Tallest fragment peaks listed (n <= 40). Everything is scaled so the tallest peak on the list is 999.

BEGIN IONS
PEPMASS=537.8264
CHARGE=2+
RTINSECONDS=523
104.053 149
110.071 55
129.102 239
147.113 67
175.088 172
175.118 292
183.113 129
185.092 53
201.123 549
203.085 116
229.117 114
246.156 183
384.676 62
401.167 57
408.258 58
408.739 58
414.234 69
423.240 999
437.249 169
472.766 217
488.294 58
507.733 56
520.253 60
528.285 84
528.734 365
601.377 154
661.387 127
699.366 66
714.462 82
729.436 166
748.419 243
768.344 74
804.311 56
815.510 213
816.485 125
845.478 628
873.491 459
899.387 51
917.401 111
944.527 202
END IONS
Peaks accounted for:
* 175.118 = y1
* 246.156 = y2
* 488.294 = y4
* 601.377 = y5
* 714.462 = y6
* 815.510 = y7
* 408.258 = y7++
* 104.053 = imm. M
Sequences that fit:
  MKTLIKNAR	99%
Mods: none
Theoretical neutral mass: 1073.6379 Da
Mass error: +0.3 ppm
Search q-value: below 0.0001
From protein: N-acetylglucosamine-6-phosphate deacetylase (Amuc_0948, B2UQP5)
Residues: 1-9
Species: Akkermansia muciniphila
Measured neutral mass: 1073.638 Da
Probable co-eluting peptide: RLEECHMR, 2+, precursor 537.25. Ions: b6 768.344, y6 804.311, b7 899.387, y7 917.401

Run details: The analysed material came from Akkermansia muciniphila ATCC BAA-835. Sample details: strain: MucT (ATCC BAA-835); material: cells; medium: basal medium; treatment: vehicle control; time: 21 h. Proteins were cut into peptides with trypsin. These are HCD spectra acquired on Orbitrap Exploris 480.